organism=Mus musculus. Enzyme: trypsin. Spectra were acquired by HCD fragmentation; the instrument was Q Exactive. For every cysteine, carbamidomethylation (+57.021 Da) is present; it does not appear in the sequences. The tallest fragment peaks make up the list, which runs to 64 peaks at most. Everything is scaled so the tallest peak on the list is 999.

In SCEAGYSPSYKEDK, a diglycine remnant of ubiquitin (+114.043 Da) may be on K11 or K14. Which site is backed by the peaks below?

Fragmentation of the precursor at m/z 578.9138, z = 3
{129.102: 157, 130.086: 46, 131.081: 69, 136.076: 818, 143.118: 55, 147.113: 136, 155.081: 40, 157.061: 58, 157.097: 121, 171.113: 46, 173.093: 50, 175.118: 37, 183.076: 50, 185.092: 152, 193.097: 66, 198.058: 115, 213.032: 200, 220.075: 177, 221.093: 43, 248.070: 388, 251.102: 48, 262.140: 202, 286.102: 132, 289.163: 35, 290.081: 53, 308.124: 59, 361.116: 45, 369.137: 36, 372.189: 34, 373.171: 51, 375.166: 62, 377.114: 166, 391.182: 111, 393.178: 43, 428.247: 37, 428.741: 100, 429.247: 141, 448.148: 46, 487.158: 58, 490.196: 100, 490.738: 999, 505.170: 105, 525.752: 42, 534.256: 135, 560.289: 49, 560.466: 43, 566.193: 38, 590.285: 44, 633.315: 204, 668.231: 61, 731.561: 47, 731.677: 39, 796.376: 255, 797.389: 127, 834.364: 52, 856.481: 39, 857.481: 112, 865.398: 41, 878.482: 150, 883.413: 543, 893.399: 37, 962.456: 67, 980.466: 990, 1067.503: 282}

The modification resides on K11; written in full, SCEAGYSPSYK[GG]EDK. Take y1 at 147.113, y2 at 262.140 and y3 at 391.182: this evidence fits K11 and not K14.

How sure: very high, 99%
Explained peaks:
y1-H2O	129.10
y1-NH3	130.09
imm. Y	136.08
y1	147.11
internal-SP-CO	157.10
internal-SP	185.09
internal-GY-CO	193.10
a2	220.08
internal-GY	221.09
b2	248.07
internal-YS	251.10
y2	262.14
internal-CE	290.08
internal-GYS	308.12
internal-CEA	361.12
internal-K[GG]E	372.19
y3-H2O	373.17
b3	377.11
y3	391.18
b4	448.15
b5-H2O	487.16
y7^2	490.74
b5	505.17
y8^2	534.26
y4	633.32
b6	668.23
y5	796.38
internal-PSYK[GG]ED	834.36
y6-H2O	865.40
y6	883.41
y7-H2O	962.46
y7	980.47
y8	1067.50